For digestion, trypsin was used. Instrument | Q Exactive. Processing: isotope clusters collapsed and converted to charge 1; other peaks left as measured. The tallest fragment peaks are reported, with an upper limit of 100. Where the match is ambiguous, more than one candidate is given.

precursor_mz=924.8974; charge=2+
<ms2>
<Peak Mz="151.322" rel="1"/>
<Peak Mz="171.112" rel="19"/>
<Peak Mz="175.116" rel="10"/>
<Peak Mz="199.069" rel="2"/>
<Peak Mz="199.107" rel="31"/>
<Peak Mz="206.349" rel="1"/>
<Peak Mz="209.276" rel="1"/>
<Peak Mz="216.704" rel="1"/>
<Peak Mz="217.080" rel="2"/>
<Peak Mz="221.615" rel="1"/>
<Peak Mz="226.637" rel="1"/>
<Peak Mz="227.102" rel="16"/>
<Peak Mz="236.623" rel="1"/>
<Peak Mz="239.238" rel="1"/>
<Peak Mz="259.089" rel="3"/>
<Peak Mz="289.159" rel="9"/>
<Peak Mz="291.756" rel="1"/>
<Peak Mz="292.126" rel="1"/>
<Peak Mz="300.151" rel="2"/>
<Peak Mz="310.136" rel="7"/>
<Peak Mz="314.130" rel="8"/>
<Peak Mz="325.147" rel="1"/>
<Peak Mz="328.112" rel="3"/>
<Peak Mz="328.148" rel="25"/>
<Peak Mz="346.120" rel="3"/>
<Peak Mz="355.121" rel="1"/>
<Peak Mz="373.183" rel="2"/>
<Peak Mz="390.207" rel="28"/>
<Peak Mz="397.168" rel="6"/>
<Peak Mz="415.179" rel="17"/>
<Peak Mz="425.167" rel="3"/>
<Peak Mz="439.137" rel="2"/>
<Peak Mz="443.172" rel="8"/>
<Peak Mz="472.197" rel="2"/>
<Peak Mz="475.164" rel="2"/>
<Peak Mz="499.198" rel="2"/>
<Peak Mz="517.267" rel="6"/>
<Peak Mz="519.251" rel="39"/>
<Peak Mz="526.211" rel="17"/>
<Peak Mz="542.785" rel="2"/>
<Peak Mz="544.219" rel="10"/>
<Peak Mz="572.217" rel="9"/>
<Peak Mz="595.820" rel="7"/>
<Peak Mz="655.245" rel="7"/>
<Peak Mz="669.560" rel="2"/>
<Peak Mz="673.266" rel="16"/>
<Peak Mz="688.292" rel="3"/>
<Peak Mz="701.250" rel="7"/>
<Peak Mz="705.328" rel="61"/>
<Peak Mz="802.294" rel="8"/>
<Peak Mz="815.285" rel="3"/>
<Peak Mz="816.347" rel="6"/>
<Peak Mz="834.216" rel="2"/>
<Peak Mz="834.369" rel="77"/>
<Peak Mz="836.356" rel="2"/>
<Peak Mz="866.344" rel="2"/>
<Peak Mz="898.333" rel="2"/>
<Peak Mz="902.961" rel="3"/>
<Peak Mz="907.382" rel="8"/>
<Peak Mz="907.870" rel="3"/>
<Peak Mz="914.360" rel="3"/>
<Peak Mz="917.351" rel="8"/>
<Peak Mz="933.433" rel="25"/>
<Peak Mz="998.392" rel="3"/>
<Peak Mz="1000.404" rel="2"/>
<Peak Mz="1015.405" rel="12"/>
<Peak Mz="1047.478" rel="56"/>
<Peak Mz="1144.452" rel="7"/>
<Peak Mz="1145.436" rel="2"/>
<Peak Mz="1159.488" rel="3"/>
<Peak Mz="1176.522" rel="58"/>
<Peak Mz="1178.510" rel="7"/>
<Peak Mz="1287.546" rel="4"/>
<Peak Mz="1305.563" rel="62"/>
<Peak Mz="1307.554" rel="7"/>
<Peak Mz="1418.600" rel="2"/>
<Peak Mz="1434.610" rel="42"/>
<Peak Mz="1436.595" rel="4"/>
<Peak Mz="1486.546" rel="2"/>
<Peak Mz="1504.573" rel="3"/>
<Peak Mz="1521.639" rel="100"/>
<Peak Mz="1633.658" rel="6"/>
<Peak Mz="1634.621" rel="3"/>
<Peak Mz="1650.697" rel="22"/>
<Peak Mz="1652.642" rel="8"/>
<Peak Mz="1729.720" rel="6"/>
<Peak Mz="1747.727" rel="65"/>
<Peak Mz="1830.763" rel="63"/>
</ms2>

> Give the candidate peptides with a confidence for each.
TPESEEENVEWETNR (99%)

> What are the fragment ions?
1521.639 → y12
834.369 → y6
1747.727 → y14
1305.563 → y10
705.328 → y5
1176.522 → y9
1047.478 → y8
1434.610 → y11
519.251 → y4
199.107 → b2
390.207 → y3
933.433 → y7
328.148 → b3
171.112 → a2
526.211 → b5-H2O
415.179 → b4
673.266 → b6
227.102 → internal-PE
1015.405 → b9
175.116 → y1
544.219 → b5
572.217 → internal-PESEE
289.159 → y2
443.172 → internal-PESE
314.130 → internal-PES
310.136 → b3-H2O
655.245 → b6-H2O
1144.452 → b10
1633.658 → y13-NH3
1729.720 → y14-H2O
397.168 → b4-H2O
1287.546 → y10-H2O
259.089 → internal-EE
688.292 → y5-NH3
1159.488 → y9-NH3
346.120 → internal-ESE
328.112 → internal-ESE-H2O
998.392 → b9-NH3
898.333 → b8-H2O
300.151 → a3
199.069 → internal-ES-H2O
217.080 → internal-ES
475.164 → internal-ESEE
373.183 → y3-NH3
472.197 → internal-EENV

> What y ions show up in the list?
y1, y2, y3, y4, y5, y6, y7, y8, y9, y10, y11, y12 and y14.

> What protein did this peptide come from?
Zinc finger CCCH domain-containing protein 13 (ZC3H13, Q5T200), residues 134 to 148.

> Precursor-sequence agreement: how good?
The calculated m/z comes out at 924.8978, for an error of -0.4 ppm.